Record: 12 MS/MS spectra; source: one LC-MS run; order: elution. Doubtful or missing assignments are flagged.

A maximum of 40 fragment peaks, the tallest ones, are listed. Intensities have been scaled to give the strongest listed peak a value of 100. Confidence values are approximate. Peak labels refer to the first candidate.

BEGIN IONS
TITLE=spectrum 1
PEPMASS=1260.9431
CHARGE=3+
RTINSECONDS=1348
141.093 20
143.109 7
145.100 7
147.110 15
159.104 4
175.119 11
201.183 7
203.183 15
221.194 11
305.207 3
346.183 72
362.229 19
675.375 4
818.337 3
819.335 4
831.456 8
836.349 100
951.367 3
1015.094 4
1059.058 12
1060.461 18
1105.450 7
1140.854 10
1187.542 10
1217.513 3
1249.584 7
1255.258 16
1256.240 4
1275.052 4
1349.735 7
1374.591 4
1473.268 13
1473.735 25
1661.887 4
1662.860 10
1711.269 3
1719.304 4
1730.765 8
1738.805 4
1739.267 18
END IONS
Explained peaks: 175.119 [y1] | 346.183 [y3] | 836.349 [y9] | 951.367 [y10] | 1105.450 [y12] | 1060.461 [y22^2+] | 831.456 [b11^2+] | 818.337 [y9-H2O] | 1255.258 [prec-NH3^3+]
Best match: (+304.21)-GPGSK(+304.21)AENPTNPGPGGSGYWRPGN(+0.98)SGSGSDGNR
How sure: very likely
Precursor neutral mass: 3779.807 Da

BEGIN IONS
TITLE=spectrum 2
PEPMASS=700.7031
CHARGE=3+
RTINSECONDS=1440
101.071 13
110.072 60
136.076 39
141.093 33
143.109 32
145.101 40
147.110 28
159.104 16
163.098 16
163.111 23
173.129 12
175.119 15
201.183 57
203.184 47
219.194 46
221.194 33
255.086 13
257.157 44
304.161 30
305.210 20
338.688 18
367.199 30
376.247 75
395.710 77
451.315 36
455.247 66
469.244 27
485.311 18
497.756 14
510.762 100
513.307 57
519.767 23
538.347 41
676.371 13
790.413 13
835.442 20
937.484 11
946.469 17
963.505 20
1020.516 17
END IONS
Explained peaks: 451.315 [y1] | 538.347 [y2] | 835.442 [y5] | 963.505 [y6] | 376.247 [b1] | 513.307 [b2] | 257.157 [b2^2+] | 676.371 [b3] | 338.688 [b3^2+] | 367.199 [b4^2+] | 790.413 [b5] | 395.710 [b5^2+] | 937.484 [b6] | 469.244 [b6^2+] | 519.767 [b7^2+] | 946.469 [y6-NH3] | 1020.516 [b7-H2O] | 510.762 [b7-H2O^2+] | 485.311 [a2] | 101.071 [immonium Q] | 110.072 [immonium H] | 136.076 [immonium Y] | 305.210 [whole tag]
Best match: (+304.21)-AHYGGFTVQN(-17.03)EASK(+304.21)
How sure: likely
Precursor neutral mass: 2099.087 Da

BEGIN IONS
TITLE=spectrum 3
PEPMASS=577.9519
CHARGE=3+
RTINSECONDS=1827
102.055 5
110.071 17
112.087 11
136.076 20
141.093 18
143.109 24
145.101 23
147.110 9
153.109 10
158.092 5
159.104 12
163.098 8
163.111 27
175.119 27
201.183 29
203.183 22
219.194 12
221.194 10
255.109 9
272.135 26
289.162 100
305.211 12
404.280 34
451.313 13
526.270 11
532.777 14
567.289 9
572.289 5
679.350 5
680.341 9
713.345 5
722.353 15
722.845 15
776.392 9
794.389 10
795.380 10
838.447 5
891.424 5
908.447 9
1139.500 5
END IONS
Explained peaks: 175.119 [y1] | 289.162 [y2] | 680.341 [y5] | 908.447 [y7] | 532.777 [y8^2+] | 404.280 [b1] | 722.353 [b9^2+] | 158.092 [y1-NH3] | 272.135 [y2-NH3] | 891.424 [y7-NH3] | 713.345 [b9-H2O^2+] | 102.055 [immonium E] | 112.087 [immonium R-NH3] | 136.076 [immonium Y] | 305.211 [whole tag]
Best match: [+304.2054]-VC[+45.9877]N[+0.9840]RVEYLN[+0.9840]NR
How sure: likely
Precursor neutral mass: 1730.834 Da

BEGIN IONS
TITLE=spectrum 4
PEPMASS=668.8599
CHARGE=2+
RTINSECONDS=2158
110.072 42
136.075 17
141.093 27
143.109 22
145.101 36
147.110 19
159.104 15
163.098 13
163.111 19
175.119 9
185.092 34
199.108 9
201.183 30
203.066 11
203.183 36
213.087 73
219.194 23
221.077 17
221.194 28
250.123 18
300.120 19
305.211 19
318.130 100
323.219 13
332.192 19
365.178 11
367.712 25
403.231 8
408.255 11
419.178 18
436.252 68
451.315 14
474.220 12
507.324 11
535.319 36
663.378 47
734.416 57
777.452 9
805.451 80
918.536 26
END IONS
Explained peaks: 221.077 [y2] | 318.130 [y3] | 419.178 [y4] | 436.252 [b1] | 535.319 [b2] | 663.378 [b3] | 734.416 [b4] | 805.451 [b5] | 918.536 [b6] | 203.066 [y2-H2O] | 300.120 [y3-H2O] | 408.255 [a1] | 507.324 [a2] | 185.092 [int. PD-CO] | 199.108 [int. TP] | 213.087 [int. PD] | 305.211 [whole tag]
Best match: (+304.21)-MVQAALTPDS
How sure: near certain
Precursor neutral mass: 1335.705 Da; Peptide ends: one end was not made by the enzyme

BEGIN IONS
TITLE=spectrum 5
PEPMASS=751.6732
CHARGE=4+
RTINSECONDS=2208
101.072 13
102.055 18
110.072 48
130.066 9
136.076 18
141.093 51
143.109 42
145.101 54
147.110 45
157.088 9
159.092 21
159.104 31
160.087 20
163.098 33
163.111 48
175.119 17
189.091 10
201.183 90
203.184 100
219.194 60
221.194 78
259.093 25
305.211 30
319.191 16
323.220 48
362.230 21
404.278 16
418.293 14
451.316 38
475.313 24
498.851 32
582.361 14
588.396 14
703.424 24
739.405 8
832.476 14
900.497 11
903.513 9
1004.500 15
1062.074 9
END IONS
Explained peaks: 451.316 [y1] | 498.851 [y3^2+] | 362.230 [b1] | 475.313 [b2] | 588.396 [b3] | 703.424 [b4] | 832.476 [b5] | 903.513 [b6] | 1004.500 [b15^2+] | 101.072 [immonium Q] | 102.055 [immonium E] | 305.211 [whole tag]
Best match: (+304.21)-GLIDEANQDFTN(+0.98)RIN(+0.98)K(+304.21)LK(+304.21)
How sure: long shot
Not ruled out: (+304.21)-GLIDEAN(+0.98)QDFTNRIN(+0.98)K(+304.21)LK(+304.21) (long shot); (+304.21)-GLIDEAN(+0.98)QDFTN(+0.98)RINK(+304.21)LK(+304.21) (long shot); (+304.21)-GLIDEANQ(+0.98)DFTNRIN(+0.98)K(+304.21)LK(+304.21) (long shot)
Precursor neutral mass: 3002.664 Da

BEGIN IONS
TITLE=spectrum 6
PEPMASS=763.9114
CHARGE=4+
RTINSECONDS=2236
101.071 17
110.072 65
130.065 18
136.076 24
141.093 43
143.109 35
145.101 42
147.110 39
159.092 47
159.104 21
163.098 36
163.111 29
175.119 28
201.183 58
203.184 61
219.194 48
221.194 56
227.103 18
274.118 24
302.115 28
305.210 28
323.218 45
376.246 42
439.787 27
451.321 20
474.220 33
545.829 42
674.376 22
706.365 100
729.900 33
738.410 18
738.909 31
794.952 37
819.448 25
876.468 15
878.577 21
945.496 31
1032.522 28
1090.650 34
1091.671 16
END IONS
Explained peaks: 175.119 [y1] | 878.577 [y5] | 439.787 [y5^2+] | 1090.650 [y7] | 545.829 [y7^2+] | 674.376 [y9^2+] | 738.410 [y10^2+] | 794.952 [y11^2+] | 376.246 [b1] | 706.365 [b4] | 819.448 [b5] | 876.468 [b6] | 729.900 [y10-NH3^2+] | 945.496 [b7-H2O] | 1032.522 [b8-H2O] | 101.071 [immonium Q] | 159.092 [immonium W] | 305.210 [whole tag] | 738.909 [y10^2+ isotope]
Best match: (+304.21)-ASQDIGSSLNWLQQEPDGTIK(+304.21)R at M+1
How sure: likely
Not ruled out: (+304.21)-ASQDIGSSLN(+0.98)WLQQEPDGTIK(+304.21)R (long shot)
Precursor neutral mass: 3051.616 Da (M+1 peak)

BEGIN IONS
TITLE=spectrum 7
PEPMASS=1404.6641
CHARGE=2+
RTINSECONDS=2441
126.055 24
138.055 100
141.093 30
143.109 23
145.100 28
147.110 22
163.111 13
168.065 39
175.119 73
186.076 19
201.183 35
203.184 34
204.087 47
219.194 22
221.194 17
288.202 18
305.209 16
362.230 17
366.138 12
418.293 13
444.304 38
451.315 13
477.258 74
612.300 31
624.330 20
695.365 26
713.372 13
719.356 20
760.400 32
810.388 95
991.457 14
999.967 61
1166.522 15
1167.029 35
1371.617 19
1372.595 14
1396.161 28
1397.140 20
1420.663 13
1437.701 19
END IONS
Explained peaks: 175.119 [y1] | 444.304 [y3] | 1437.701 [y12] | 719.356 [y12^2+] | 999.967 [y17^2+] | 1166.522 [y20^2+] | 362.230 [b1] | 477.258 [b2] | 624.330 [b3] | 695.365 [b4] | 810.388 [b5] | 1371.617 [b10] | 1420.663 [y12-NH3] | 991.457 [y17-NH3^2+] | 1396.161 [prec-NH3^2+] | 305.209 [whole tag] | 1167.029 [y20^2+ isotope]
Best match: (+304.21)-GDFAN(+0.98)ANNFDNTYGQVSEDLRR
How sure: very likely
Precursor neutral mass: 2807.314 Da

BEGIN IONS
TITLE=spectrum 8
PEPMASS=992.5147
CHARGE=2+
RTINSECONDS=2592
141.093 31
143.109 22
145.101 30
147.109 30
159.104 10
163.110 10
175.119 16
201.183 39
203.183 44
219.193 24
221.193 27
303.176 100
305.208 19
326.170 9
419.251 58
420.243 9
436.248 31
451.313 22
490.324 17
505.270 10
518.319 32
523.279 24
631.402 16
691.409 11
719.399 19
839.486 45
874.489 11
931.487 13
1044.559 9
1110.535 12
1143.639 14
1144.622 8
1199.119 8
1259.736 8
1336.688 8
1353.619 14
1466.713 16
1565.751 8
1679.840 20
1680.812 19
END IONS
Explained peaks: 175.119 [y1] | 303.176 [y2] | 1110.535 [y9] | 1353.619 [y11] | 1466.713 [y12] | 1565.751 [y13] | 419.251 [b1] | 518.319 [b2] | 631.402 [b3] | 874.489 [b5] | 490.324 [a2] | 305.208 [whole tag]
Best match: (+304.21)-NVINEYSSILEDQR
How sure: very likely
Precursor neutral mass: 1983.015 Da; Peptide ends: one end was not made by the enzyme

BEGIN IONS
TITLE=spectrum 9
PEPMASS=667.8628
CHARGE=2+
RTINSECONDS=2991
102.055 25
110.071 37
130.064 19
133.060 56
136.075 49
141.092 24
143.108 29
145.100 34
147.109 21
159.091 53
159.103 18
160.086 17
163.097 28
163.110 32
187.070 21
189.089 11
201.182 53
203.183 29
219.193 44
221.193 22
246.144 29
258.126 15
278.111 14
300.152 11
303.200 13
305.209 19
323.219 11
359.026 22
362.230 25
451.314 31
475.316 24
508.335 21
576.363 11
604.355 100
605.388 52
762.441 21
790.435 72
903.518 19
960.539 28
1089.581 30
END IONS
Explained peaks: 133.060 [y1] | 246.144 [y2] | 362.230 [b1] | 475.316 [b2] | 604.355 [b3] | 790.435 [b4] | 903.518 [b5] | 960.539 [b6] | 1089.581 [b7] | 576.363 [a3] | 762.441 [a4] | 300.152 [int. IGE] | 102.055 [immonium E] | 159.091 [immonium W] | 305.209 [whole tag]
Best match: (+304.21)-GLEWIGEIN
How sure: near certain
Precursor neutral mass: 1333.711 Da; Peptide ends: one end was not made by the enzyme

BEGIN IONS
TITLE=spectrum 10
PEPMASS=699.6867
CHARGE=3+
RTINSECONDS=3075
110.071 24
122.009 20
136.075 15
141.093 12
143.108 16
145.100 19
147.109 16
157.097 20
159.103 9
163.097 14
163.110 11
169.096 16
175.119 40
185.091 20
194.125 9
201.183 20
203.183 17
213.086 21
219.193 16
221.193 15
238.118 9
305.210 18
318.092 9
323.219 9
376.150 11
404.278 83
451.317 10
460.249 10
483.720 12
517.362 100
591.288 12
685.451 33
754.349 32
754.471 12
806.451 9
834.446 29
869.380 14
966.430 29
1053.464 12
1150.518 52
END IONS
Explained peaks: 175.119 [y1] | 460.249 [y4] | 591.288 [y5] | 754.349 [y6] | 869.380 [y7] | 966.430 [y8] | 483.720 [y8^2+] | 1053.464 [y9] | 1150.518 [y10] | 404.278 [b1] | 517.362 [b2] | 685.451 [b4] | 834.446 [b5] | 806.451 [a5] | 157.097 [int. PS-CO] | 169.096 [int. PA] | 185.091 [int. PS] | 213.086 [int. PN[+0.9840]] | 318.092 [int. PAC[+45.9877]] | 376.150 [int. PN[+0.9840]Y] | 136.075 [immonium Y] | 305.210 [whole tag]
Best match: [+304.2054]-VIPAC[+45.9877]LPSPN[+0.9840]YMVADR
How sure: very likely
Precursor neutral mass: 2096.038 Da

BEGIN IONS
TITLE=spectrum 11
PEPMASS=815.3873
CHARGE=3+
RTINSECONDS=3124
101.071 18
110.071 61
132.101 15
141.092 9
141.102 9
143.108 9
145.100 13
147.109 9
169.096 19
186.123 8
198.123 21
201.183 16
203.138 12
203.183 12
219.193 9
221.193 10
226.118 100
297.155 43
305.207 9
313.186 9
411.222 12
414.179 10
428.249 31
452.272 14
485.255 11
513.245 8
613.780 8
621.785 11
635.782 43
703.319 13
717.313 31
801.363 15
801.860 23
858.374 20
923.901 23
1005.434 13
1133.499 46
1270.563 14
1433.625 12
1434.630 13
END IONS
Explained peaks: 132.101 [y1] | 203.138 [y2] | 428.249 [y4] | 858.374 [b4] | 1005.434 [b5] | 1133.499 [b6] | 1270.563 [b7] | 635.782 [b7^2+] | 1433.625 [b8] | 717.313 [b8^2+] | 801.363 [b10^2+] | 923.901 [b13^2+] | 313.186 [y3-H2O] | 411.222 [y4-NH3] | 141.102 [int. PA-CO] | 169.096 [int. PA] | 198.123 [int. PQ-CO] | 226.118 [int. PQ] | 297.155 [int. APQ] | 414.179 [int. PAMGG] | 513.245 [int. PAMGGV] | 101.071 [immonium Q] | 110.071 [immonium H] | 801.860 [b10^2+ isotope] | 1434.630 [b8 isotope]
Best match: [+304.2054]-FC[+45.9877]QEFQHYPAMGGVAPQAL
How sure: very likely
Precursor neutral mass: 2443.140 Da

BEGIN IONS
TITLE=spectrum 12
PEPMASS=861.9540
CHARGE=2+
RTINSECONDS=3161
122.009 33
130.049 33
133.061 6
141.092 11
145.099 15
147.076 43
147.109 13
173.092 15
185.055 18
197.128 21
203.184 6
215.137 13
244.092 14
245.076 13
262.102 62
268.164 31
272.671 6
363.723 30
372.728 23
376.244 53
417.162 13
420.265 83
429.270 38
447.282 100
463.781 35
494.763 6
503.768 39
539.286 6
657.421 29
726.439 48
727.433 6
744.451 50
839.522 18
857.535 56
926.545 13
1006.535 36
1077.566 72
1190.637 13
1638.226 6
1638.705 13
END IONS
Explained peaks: 147.076 [y1] | 262.102 [y2] | 376.244 [b1] | 447.282 [b2] | 657.421 [b4] | 744.451 [b5] | 857.535 [b6] | 1006.535 [b7] | 1077.566 [b8] | 1190.637 [b9] | 130.049 [y1-NH3] | 244.092 [y2-H2O] | 245.076 [y2-NH3] | 429.270 [b2-H2O] | 726.439 [b5-H2O] | 839.522 [b6-H2O] | 173.092 [int. TA] | 197.128 [int. LT-H2O] | 215.137 [int. LT]
Best match: [+304.2054]-AAPLSLC[+45.9877]ALTAVDQ
How sure: very likely
Precursor neutral mass: 1721.893 Da

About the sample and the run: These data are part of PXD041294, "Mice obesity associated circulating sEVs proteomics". Sample details: organism: Mus musculus; strain: C57BL/6; material: circulating small extracellular vesicles from blood; extract: ultracentrifugation-purified small extracellular vesicles, tryptic peptides; diet: control diet and high fat diet samples mixed (iTRAQ). Enzyme used for proteolysis: trypsin. Acquired on Q Exactive.